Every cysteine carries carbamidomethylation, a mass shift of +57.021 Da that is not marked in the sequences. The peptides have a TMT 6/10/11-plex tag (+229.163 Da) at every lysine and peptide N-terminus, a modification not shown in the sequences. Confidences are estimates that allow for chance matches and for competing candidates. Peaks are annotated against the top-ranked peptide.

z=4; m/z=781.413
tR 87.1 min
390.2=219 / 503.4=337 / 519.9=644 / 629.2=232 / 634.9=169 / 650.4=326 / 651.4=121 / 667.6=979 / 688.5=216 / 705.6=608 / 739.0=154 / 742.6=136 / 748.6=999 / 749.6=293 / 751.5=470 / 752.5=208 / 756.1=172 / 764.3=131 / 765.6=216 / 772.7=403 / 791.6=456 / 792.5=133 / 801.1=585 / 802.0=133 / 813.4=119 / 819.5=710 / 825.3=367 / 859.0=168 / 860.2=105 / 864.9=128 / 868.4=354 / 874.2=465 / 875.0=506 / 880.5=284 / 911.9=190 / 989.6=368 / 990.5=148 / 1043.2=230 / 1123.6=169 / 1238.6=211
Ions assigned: -
Shortlist: unidentified

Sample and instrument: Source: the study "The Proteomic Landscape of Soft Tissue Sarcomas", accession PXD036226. This sample is of Homo sapiens origin. FFPE deparaffinisation, heat lysis, FASP trypsin digestion, TMT 11-plex labelling with pooled reference (131C), high-pH reversed-phase fractionation into 10 fractions, nanoLC on C18 50 cm, Orbitrap Fusion Lumos SPS-MS3. Sample details: material: formalin-fixed paraffin-embedded tumour tissue; clinical group: soft tissue sarcoma; mixed: 10 sarcoma patient samples plus pooled reference; fraction: high-pH fraction 05. The digesting enzyme was trypsin. Spectra were recorded on Orbitrap Fusion Lumos using CID fragmentation. The fragment scans are low resolution (about ±0.5 m/z).